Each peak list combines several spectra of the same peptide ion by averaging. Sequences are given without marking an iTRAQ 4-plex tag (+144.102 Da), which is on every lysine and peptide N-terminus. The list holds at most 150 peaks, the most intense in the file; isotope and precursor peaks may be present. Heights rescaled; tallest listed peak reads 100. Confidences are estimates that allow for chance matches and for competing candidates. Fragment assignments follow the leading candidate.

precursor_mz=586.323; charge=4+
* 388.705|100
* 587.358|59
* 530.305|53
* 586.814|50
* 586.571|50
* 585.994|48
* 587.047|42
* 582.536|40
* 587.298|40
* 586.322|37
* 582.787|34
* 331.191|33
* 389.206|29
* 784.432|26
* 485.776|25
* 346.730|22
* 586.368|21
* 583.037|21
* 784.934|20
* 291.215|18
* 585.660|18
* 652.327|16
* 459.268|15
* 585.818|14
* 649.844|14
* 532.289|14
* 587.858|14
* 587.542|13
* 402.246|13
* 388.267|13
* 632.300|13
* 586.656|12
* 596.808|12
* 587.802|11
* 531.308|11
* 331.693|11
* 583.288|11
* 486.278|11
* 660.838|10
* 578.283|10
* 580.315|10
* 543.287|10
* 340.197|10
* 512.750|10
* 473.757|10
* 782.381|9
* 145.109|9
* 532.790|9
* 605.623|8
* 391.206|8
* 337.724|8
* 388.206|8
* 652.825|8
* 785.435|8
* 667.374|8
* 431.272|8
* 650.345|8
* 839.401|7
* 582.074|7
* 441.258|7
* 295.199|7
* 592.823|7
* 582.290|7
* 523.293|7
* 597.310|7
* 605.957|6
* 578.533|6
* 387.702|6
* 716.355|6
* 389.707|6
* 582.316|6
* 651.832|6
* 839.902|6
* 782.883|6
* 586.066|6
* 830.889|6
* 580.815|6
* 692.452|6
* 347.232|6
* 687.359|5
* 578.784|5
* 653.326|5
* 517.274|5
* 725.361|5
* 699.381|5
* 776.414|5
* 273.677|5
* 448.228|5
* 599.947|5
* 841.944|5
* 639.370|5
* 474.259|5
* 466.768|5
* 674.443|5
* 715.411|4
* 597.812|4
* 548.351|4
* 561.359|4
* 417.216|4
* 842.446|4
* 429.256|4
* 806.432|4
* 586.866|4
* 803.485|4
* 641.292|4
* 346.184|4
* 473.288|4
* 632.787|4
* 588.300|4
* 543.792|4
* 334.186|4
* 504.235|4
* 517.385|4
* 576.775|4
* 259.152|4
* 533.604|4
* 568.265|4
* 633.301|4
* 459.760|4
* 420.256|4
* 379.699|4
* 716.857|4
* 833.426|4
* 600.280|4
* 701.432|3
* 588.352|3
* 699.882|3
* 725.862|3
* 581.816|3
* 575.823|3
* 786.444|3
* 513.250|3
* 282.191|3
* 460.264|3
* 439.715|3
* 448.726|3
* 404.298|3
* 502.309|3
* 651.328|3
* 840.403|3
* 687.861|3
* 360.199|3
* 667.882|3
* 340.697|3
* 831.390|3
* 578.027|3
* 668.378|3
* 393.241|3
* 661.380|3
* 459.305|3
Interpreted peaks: y1 = 291.215, y2 = 420.256, y3 = 692.452, y3²⁺ = 346.730, y5²⁺ = 485.776, y6²⁺ = 543.287, y7²⁺ = 592.823, y8²⁺ = 649.844, y9²⁺ = 699.381, y11²⁺ = 784.432, y11³⁺ = 523.293, b2²⁺ = 273.677, b3 = 661.380, b3²⁺ = 331.191, y2-H2O = 402.246, y3-H2O = 674.443, y3-H2O²⁺ = 337.724, b4-NH3²⁺ = 379.699, prec⁴⁺ = 586.322, DKE internal = 517.274, cleaved tag = 145.109, b3²⁺ isotope = 331.693, y3²⁺ isotope = 347.232, y5²⁺ isotope = 486.278, y6²⁺ isotope = 543.792, prec⁴⁺ isotope = 586.571, prec⁴⁺ 2nd isotope = 586.814, y8²⁺ isotope = 650.345, y9²⁺ isotope = 699.882, y11²⁺ isotope = 784.934, y11²⁺ 2nd isotope = 785.435
Candidate: EKDNGLVNVDYDKEK (0.99)
Monoisotopic mass: 2341.2613 Da

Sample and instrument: The specimen is from Plasmodium falciparum. The method of fragmentation was HCD.